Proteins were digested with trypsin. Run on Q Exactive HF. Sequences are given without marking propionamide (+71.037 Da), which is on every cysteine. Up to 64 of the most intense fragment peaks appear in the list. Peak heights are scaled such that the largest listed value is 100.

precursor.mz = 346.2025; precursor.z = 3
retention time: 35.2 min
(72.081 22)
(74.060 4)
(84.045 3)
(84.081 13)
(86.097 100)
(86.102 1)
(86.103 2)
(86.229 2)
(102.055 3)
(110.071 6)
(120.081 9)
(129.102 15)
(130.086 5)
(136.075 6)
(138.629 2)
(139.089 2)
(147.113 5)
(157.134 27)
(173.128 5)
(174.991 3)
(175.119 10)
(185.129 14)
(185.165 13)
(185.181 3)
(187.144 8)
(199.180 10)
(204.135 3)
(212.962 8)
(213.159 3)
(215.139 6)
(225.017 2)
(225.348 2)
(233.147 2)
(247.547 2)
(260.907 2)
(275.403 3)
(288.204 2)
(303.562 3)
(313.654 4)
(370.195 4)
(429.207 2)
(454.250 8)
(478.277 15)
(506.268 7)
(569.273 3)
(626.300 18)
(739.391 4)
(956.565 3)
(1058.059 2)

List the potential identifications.
1) LALIGDAAHR [99%]

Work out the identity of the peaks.
86.10 (immonium L/I) | 157.13 (a2) | 626.30 (y6) | 185.13 (b2) | 175.12 (y1) | 454.25 (y4) | 110.07 (immonium H) | 739.39 (y7) | 370.20 (y7^2) | 313.65 (y6^2) | 569.27 (y5)

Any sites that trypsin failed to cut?
None present.

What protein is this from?
Ubiquinone biosynthesis monooxygenase COQ6, mitochondrial (COQ6, Q2KIL4), residues 362 to 371.

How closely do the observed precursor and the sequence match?
Referenced to the computed m/z of 346.2015, the error is +3.0 ppm.

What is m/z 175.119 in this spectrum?
m/z: 175.119 | Ion: y1 | Description: the last residue (R), charge 1+